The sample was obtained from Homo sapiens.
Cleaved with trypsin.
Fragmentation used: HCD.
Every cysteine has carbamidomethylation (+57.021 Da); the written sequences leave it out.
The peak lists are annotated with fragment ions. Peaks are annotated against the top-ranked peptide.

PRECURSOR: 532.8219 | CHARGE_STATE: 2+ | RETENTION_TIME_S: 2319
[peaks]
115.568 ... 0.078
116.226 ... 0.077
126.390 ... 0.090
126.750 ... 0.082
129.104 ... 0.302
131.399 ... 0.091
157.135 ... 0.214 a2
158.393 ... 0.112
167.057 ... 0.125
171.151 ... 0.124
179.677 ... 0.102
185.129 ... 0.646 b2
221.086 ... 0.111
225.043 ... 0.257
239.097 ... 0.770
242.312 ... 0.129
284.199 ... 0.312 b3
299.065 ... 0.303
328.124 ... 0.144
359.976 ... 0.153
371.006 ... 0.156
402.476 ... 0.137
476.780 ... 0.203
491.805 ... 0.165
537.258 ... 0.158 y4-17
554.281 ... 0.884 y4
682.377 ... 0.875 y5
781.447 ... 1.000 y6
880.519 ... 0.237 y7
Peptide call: LAVVKFTMR (confidence 99%)
Calculated monoisotopic mass: 1063.6212 Da; Share of listed intensity explained: 54%; Cleavages seen: 4 of 8; Source protein: Thioredoxin-like protein 1 (TXNL1, O43396); Residues: 24-32; Species: Homo sapiens; Order taken from the database: L1-A2, F6-R9